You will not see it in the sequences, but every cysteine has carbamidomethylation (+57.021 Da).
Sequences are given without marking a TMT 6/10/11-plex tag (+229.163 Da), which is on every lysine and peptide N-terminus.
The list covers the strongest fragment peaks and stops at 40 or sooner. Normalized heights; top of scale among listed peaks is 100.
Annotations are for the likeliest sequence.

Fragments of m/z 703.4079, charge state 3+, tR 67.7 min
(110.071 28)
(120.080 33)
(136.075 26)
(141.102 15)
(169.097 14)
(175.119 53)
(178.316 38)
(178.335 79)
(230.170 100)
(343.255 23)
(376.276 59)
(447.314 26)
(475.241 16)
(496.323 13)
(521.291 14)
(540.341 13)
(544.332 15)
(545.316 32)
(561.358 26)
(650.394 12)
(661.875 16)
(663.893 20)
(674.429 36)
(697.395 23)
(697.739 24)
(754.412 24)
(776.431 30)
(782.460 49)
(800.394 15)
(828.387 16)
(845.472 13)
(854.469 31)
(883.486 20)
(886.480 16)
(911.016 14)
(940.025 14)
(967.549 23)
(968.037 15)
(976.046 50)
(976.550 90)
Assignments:
y1 175.119
y10++ 674.429
y12++ 782.460
y14++ 883.486
b1 343.255
b3 545.316
b8++ 661.875
b9++ 697.395
b10++ 754.412
b12++ 854.469
b13++ 911.016
b14++ 967.549
b6-H2O 800.394
b12-H2O++ 845.472
precursor-NH3+++ 697.739
immonium F 120.080
intact tag 230.170
Ranking:
#1 ISDSEGFKANLSLLR	99%
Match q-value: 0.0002; Residues whose order the peaks leave open: S2-D3, S4-E5, G6-K8, L11-S12

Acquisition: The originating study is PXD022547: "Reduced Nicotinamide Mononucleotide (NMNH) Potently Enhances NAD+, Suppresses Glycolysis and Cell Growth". The sample analysed here came from Homo sapiens. Sample conditions: material: cultured cells. The digestion used trypsin. Measured on Orbitrap Fusion Lumos (HCD).